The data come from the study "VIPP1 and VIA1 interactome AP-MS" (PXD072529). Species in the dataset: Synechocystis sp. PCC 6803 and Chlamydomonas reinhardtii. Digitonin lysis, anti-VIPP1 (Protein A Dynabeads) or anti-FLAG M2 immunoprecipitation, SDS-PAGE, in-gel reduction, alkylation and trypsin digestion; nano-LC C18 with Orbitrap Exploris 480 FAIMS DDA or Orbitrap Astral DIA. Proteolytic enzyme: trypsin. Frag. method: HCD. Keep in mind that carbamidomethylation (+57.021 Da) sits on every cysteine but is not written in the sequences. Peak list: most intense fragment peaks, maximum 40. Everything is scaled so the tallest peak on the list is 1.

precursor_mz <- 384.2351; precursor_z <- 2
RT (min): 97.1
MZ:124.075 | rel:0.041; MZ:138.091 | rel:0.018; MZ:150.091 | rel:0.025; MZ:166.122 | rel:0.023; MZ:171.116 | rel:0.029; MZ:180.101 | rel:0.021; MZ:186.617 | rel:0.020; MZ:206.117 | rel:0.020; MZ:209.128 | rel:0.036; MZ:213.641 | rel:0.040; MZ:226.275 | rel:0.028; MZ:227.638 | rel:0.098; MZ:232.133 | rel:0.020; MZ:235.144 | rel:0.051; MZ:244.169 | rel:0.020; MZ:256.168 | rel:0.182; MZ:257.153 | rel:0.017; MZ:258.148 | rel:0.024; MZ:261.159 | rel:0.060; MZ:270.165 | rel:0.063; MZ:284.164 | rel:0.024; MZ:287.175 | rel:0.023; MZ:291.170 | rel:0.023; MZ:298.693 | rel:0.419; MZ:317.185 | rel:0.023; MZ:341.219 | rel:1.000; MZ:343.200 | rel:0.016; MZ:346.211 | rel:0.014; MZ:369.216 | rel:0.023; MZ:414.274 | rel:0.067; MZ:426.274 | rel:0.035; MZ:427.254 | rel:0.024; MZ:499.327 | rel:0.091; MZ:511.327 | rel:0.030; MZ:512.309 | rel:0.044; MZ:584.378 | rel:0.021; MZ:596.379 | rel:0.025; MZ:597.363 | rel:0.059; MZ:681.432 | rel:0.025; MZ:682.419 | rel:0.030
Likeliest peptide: GRGRPPK
Posterior probability: 45%
Runners-up: something else, 55%
Precursor neutral mass: 766.456 Da
Marked peaks: 244.169: y2 +PK | 341.219: y3 +P | 427.254: b4